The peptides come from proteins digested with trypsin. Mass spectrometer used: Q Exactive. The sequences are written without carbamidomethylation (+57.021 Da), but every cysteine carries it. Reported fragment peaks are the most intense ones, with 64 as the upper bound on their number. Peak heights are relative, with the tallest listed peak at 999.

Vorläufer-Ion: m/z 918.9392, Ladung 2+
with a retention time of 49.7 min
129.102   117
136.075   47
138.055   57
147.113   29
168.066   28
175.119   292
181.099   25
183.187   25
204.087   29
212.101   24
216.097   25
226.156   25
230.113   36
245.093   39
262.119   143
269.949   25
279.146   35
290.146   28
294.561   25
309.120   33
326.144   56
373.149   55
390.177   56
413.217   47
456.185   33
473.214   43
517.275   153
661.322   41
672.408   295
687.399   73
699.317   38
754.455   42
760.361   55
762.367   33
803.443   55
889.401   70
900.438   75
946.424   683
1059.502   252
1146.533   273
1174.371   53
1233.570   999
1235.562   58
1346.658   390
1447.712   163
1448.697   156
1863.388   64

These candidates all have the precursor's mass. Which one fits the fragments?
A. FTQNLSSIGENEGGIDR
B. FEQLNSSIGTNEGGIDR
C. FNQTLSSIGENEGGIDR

The answer is C. Number of matched b and y ions: 10 for A, 4 for B and 13 for C.

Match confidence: confident, 99%
Ion assignments: {"y1": 175.119, "int(QT-H2O)": 212.101, "int(QT)": 230.113, "b2-NH3": 245.093, "b2": 262.119, "y2": 290.146, "b3-NH3": 373.149, "b3": 390.177, "b4-H2O": 473.214, "y5": 517.275, "y7": 760.361, "y8": 889.401, "y9": 946.424, "y10": 1059.502, "y11": 1146.533, "y12": 1233.570, "y13": 1346.658, "y14": 1447.712}